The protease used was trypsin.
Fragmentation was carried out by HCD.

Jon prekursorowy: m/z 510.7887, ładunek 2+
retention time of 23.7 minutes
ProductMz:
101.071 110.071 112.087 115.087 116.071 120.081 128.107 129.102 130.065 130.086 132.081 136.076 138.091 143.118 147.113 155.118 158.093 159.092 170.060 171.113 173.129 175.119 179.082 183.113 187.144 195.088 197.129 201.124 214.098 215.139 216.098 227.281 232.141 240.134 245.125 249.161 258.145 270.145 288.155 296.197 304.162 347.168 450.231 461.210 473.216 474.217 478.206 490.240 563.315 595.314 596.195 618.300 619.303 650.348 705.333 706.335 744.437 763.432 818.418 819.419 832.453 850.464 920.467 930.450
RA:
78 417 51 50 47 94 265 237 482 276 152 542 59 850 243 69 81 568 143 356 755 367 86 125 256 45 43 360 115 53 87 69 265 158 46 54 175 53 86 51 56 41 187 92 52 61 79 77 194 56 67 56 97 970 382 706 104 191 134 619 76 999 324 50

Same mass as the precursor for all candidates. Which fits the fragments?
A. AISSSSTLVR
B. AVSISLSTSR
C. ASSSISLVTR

B

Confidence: 0.99
Peak labels: 112.087 imm. R-NH3, 143.118 a2, 158.093 y1-NH3, 171.113 b2, 175.119 y1, 240.134 b3-H2O, 245.125 y2-NH3, 258.145 b3, 270.145 int. SIS-H2O, 288.155 int. SIS, 450.231 y4, 563.315 y5, 650.348 y6, 763.432 y7, 832.453 y8-H2O, 850.464 y8